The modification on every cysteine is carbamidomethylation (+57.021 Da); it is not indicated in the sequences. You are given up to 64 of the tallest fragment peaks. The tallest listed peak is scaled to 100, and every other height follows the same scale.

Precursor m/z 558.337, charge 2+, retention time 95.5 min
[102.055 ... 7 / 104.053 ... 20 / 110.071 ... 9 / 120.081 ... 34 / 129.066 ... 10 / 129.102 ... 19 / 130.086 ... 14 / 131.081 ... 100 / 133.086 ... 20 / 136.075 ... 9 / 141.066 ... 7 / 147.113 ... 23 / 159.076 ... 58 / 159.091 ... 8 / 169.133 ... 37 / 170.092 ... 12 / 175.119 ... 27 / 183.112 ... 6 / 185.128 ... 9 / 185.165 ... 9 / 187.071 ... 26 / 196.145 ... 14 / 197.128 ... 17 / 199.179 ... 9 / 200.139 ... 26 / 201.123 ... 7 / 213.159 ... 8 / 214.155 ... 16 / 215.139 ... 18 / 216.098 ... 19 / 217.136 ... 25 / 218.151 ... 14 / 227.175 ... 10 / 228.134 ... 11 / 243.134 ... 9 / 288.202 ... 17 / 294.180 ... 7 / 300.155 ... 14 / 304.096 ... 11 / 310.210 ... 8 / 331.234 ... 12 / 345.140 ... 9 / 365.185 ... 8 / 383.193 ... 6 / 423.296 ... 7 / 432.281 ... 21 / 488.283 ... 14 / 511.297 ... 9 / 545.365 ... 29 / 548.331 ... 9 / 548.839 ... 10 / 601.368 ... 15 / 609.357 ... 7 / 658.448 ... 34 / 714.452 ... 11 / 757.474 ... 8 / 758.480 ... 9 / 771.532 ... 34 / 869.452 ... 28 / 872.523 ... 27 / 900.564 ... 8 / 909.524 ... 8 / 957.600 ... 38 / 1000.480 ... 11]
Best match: SAGELLLTLAK (firm)
Modified residues: none; Molecular formula: C50H90N12O16; Order taken from the database: S1-A2
Interpreted peaks: 102.06 = imm(E) | 129.10 = y1-H2O | 130.09 = y1-NH3 | 131.08 = a2 | 141.07 = b2-H2O | 147.11 = y1 | 159.08 = b2 | 200.14 = y2-H2O | 201.12 = y2-NH3 | 216.10 = b3 | 218.15 = y2 | 300.16 = internal-GEL | 331.23 = y3 | 345.14 = b4 | 432.28 = y4 | 545.37 = y5 | 658.45 = y6 | 771.53 = y7 | 957.60 = y9

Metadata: The biological source of the sample is Homo sapiens. Experimental condition: material: ejaculated spermatozoa. The protease used was trypsin. The fragments were produced by HCD.